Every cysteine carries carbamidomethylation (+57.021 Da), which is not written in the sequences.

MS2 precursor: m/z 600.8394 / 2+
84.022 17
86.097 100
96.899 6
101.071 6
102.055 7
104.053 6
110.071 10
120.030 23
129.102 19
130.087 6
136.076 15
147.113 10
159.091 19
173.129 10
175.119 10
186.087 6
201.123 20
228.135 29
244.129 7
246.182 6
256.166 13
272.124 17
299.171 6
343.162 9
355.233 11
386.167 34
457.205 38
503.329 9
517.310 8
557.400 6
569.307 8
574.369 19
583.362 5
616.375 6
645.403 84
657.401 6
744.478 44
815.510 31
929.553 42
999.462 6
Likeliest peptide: [Carbamyl]-DINAVAASLRK
Confidence: fairly high
Alternatives: n/a
Mods: carbamylation on the N-terminus | Molecular formula: C50H89N17O17 | Calculated monoisotopic mass: 1199.6622 Da | Precursor error: +1.7 ppm | Share of listed intensity explained: 72% | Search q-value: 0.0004 | Source protein: eIF5-mimic protein 2 (Bzw1, Q6P7P5) | Species: Rattus norvegicus | Order not shown by the fragments: D1-I2, S8-R10
Marked peaks: 147.113 = y(1)+, 503.329 = y(4)+, 574.369 = y(5)+, 645.403 = y(6)+, 744.478 = y(7)+, 815.510 = y(8)+, 929.553 = y(9)+, 272.124 = b(2)+, 386.167 = b(3)+, 457.205 = b(4)+, 129.102 = y(1)-H2O+, 130.087 = y(1)-NH3+, 244.129 = a(2)+, 173.129 = internal-SL-CO, 186.087 = internal-NA, 201.123 = internal-SL, 228.135 = internal-IN, 299.171 = internal-INA, 86.097 = L/I immonium

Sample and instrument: This sample is of Rattus norvegicus origin. Enzymatic digestion was performed using trypsin. Which instrument? Q Exactive.